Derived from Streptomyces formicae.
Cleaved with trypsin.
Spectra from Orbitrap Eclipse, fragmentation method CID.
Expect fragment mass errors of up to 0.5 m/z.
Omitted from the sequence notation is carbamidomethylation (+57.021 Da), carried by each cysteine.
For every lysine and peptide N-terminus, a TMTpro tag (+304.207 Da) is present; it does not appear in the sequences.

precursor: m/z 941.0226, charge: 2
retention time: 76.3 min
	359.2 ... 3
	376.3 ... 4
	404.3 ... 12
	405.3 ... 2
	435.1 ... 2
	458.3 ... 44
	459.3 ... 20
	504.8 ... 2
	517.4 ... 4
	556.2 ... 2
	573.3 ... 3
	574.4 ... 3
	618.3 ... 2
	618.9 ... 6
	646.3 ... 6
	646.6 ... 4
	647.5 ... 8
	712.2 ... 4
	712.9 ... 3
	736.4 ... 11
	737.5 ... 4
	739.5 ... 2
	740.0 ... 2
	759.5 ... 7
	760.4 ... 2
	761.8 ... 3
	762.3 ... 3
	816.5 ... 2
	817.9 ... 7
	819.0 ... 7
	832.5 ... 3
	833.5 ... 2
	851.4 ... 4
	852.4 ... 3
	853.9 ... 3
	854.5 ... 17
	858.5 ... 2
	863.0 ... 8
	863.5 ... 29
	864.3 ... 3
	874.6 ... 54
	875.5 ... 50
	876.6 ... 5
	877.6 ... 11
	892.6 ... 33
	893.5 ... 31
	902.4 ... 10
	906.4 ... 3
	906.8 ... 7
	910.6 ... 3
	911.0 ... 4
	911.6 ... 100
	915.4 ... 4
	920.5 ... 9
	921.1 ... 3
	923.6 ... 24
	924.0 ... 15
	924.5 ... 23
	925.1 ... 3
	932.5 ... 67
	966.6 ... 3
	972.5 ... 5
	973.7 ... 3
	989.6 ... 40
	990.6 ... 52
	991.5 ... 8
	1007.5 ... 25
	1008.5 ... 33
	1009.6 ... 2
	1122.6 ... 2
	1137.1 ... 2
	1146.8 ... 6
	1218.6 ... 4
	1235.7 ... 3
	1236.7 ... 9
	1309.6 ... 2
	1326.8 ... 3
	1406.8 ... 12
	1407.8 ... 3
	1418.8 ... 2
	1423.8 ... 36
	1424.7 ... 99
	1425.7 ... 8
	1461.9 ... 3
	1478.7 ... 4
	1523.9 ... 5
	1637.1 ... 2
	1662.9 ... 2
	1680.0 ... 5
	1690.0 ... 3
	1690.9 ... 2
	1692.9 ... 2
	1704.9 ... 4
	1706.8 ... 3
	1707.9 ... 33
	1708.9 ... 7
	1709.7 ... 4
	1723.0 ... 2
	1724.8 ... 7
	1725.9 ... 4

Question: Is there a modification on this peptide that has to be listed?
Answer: Nope.

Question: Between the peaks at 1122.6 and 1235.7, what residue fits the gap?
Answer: The observed gap, 113.1, agrees with the residue mass of leucine or isoleucine (L/I), 113.1.

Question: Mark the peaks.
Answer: 874.6 (b5), 458.3 (y4), 989.6 (b6), 1423.8 (b9), 892.6 (y7), 1007.5 (y8), 404.3 (b1), 1406.8 (b9-NH3), 736.4 (y6), 759.5 (b4), 517.4 (b2), 1218.6 (y10-NH3), 737.5 (y6 iso1), 376.3 (a1), 1690.0 (b12-NH3), 1407.8 (b9-NH3 iso1), 1235.7 (y10), 359.2 (y3), 573.3 (y5), 739.5 (y12^2), 405.3 (b1 iso1), 760.4 (b4 iso1), 1122.6 (y9), 556.2 (y5-NH3), 1690.9 (b12-NH3 iso1)

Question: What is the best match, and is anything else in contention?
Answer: VLELDDRYDVIAR (very high)